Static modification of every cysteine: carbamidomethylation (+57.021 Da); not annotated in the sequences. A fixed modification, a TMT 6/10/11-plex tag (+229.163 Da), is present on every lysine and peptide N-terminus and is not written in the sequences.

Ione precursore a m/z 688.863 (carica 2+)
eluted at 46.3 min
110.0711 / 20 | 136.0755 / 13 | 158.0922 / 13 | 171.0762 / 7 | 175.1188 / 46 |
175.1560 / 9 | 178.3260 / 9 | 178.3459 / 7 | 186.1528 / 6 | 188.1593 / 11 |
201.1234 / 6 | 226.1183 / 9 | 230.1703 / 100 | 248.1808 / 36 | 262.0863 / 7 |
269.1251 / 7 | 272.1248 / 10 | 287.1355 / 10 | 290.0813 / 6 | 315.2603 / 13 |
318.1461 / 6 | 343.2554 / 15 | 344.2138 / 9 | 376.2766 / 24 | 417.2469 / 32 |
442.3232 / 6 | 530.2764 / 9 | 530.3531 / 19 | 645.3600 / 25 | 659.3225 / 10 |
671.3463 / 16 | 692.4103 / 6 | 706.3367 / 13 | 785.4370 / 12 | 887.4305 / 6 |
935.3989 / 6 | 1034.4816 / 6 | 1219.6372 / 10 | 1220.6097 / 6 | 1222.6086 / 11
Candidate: LVGGDNLCSGR
ID confidence: firm, 99%
PTMs: only the fixed ones
Cleavages seen: 5 of 10
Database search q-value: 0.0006
Organism: Homo sapiens
Measured neutral mass: 1375.711 Da
Peak assignments: 158.0922 y1-NH3; 175.1188 y1; 230.1703 tag ion; 315.2603 a1; 343.2554 b1; 442.3232 b2; 706.3367 y6; 785.4370 b6; 935.3989 y9; 1034.4816 y10

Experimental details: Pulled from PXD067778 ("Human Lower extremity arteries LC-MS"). Species: Homo sapiens. The sample: material: lower extremity artery. Cleaved with trypsin. The instrument was TripleTOF 5600, and the fragmentation method was HCD.